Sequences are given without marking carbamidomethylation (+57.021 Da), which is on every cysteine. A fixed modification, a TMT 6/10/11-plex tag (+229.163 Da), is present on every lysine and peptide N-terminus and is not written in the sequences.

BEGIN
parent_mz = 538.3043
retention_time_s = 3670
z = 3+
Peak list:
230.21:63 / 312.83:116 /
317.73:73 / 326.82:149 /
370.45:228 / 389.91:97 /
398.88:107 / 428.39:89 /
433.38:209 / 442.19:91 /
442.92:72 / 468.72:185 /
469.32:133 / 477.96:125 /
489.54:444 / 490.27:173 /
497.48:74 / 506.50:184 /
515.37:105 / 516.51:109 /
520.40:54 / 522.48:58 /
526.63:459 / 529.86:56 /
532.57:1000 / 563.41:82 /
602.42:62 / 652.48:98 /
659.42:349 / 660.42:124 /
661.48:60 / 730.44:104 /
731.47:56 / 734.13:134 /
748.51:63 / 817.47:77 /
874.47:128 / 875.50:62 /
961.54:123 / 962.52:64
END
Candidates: {"VVSHSGSAGLSQVR": "firm, 99%"}
Modifications: only the fixed ones; Monoisotopic mass: 1611.8896 Da; Mass error: +0.9 ppm; Matched intensity: 69%; Source protein: Nuclear factor related to kappa-B-binding protein (NFRKB, Q6P4R8)
Ions assigned:
- y4, 489.54
- y5, 602.42
- y6, 659.42
- y7, 730.44
- y8, 817.47
- y9, 874.47
- y10, 961.54
- b2, 428.39
- b3, 515.37
- b4, 652.48
- b4++, 326.82
- b5++, 370.45
- b6++, 398.88
- b7++, 442.19
- b8++, 477.96
- b9++, 506.50
- b7-H2O++, 433.38
- b8-H2O++, 468.72
- precursor-H2O+++, 532.57
- y6 isotope, 660.42
- y7 isotope, 731.47
- y9 isotope, 875.50
- y10 isotope, 962.52

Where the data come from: The specimen is from Homo sapiens. The enzyme used for digestion was trypsin. Spectra were acquired by CID fragmentation; the instrument was Orbitrap Fusion. MS2 resolution: low (0.5 m/z tolerance).